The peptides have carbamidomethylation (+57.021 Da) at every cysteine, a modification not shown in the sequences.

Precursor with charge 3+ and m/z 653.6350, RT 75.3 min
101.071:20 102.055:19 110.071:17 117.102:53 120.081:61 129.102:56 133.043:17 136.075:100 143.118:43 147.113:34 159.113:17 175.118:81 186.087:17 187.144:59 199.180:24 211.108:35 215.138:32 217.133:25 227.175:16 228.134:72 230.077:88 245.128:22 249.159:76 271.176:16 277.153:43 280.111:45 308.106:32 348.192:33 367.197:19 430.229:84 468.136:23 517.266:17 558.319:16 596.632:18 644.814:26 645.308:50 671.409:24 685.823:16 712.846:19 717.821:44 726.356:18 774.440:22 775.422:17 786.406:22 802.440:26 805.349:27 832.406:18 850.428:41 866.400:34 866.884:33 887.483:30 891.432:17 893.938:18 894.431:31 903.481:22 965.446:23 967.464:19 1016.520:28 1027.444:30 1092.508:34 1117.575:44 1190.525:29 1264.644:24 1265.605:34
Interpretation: VQCFCFTETDLKPGEK (0.99)
Mods: only the fixed ones
Explained intensity: 31%
Bond coverage: 10 of 15
Measured neutral mass: 1957.883 Da
Order taken from the database: V1-Q2, C3-F4, T9-D10, P13-E15
Matched peaks: 147.113 = y1 | 430.229 = y4 | 558.319 = y5 | 671.409 = y6 | 887.483 = y8 | 1016.520 = y9 | 1117.575 = y10 | 1264.644 = y11 | 712.846 = y12++ | 866.400 = y14++ | 228.134 = b2 | 129.102 = y1-H2O | 211.108 = b2-NH3 | 805.349 = b13-NH3++ | 468.136 = internal-CFC | 101.071 = imm Q | 102.055 = imm E | 120.081 = imm F | 133.043 = imm C(cam)

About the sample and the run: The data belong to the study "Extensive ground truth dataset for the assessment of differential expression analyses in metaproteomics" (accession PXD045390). Proteins were proteolysed with trypsin. Tandem mass spectra were obtained on Orbitrap Exploris 480 by means of HCD fragmentation.